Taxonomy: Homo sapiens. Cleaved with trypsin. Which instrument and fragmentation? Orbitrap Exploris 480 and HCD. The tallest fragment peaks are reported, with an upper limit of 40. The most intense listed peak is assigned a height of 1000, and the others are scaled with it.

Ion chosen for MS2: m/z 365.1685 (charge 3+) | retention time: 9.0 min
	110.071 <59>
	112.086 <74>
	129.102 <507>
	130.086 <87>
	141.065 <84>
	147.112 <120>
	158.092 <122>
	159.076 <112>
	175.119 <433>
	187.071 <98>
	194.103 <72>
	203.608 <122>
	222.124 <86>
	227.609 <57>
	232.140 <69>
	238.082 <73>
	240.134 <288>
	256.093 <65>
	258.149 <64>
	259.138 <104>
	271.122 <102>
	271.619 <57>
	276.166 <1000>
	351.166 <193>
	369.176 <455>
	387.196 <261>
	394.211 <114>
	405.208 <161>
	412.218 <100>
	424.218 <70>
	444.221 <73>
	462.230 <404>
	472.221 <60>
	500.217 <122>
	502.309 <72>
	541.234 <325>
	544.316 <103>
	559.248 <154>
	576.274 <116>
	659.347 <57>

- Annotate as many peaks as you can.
  112.086 is R-NH3 immonium | 158.092 is y1-NH3 | 159.076 is int(GE-CO) | 175.119 is y1 | 187.071 is int(GE) | 194.103 is y3-H2O^2 | 240.134 is b2-H2O | 259.138 is y2-NH3 | 276.166 is y2 | 369.176 is b3-H2O | 387.196 is y3-H2O | 405.208 is y3 | 444.221 is y4-H2O | 462.230 is y4 | 500.217 is b4-H2O | 559.248 is y5-NH3 | 576.274 is y5

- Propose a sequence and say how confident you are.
  EKEMNGETR
Chance of being right: 99%
Not ruled out: none found